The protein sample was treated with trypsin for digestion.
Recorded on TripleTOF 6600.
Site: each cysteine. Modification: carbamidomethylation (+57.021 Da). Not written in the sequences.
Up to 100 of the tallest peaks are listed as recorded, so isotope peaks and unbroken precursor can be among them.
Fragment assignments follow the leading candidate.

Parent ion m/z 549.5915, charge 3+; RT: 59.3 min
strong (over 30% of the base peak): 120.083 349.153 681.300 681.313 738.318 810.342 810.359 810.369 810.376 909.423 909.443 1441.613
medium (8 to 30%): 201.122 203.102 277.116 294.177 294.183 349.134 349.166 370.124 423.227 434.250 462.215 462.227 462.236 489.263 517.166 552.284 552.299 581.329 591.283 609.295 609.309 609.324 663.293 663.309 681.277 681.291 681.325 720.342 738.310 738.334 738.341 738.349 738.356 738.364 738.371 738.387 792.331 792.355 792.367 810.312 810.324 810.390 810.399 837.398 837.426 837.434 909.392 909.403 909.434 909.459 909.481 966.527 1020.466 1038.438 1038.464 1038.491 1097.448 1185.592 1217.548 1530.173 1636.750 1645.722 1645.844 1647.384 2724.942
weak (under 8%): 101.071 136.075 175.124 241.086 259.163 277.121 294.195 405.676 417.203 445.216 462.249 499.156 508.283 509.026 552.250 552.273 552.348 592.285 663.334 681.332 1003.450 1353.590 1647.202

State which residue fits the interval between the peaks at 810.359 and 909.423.
The match is valine (V): gap 99.064, residue mass 99.068.

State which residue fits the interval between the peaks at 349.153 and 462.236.
The spacing of 113.083 matches leucine or isoleucine (L/I), whose residue mass is 113.084.

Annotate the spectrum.
ion	m/z
y6+	810.359
immonium F	120.083
y5+	681.313
b3+	349.153
y7+	909.423
b4+	462.236
b6+	738.349
y6-H2O+	792.331
y8+	1038.464
b5+	609.309
b7+	837.426
y5-H2O+	663.293
y2+	294.183
y3+	423.227
y8-H2O+	1020.466
b6-H2O+	720.342
immonium Y	136.075
immonium Q	101.071
b4-NH3+	445.216
b11+	1353.590
y4+	552.273
y6++	405.676

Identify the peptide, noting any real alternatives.
- YGQLFEVEEEEFK | 99%

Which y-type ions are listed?
y2, y3, y4, y5, y6, y7 and y8.

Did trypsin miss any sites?
None were missed.

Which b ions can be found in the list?
b3, b4, b5, b6, b7 and b11.

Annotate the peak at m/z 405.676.
m/z 405.676 is assigned as y6++, that is, the last 6 residues (EEEEFK), charge 2+.